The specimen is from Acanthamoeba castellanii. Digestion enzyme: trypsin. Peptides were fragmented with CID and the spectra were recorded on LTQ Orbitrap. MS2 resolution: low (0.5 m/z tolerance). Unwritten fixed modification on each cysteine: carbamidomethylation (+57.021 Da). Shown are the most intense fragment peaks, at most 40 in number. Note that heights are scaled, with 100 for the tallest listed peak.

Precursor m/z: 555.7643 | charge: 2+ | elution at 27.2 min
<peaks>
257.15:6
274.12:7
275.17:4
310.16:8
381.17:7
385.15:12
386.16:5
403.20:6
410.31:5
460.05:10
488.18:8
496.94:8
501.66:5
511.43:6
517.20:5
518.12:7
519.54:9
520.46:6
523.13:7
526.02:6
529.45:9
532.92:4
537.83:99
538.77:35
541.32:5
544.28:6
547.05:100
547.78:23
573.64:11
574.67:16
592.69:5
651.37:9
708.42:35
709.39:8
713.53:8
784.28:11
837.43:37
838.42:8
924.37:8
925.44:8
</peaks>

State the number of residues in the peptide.
The peptide has 10 residues.

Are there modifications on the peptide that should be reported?
No modifications to list.

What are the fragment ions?
310.16 = y2, 381.17 = y3, 651.37 = y6, 708.42 = y7, 837.43 = y8, 924.37 = y9, 274.12 = b2, 403.20 = b3, 460.05 = b4, 517.20 = b5, 385.15 = b3-H2O, 784.28 = b8-NH3, 547.05 = precursor-H2O++, 709.39 = y7 M+1, 838.42 = y8 M+1

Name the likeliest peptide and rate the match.
WSEGGNVAYK
ID confidence: firm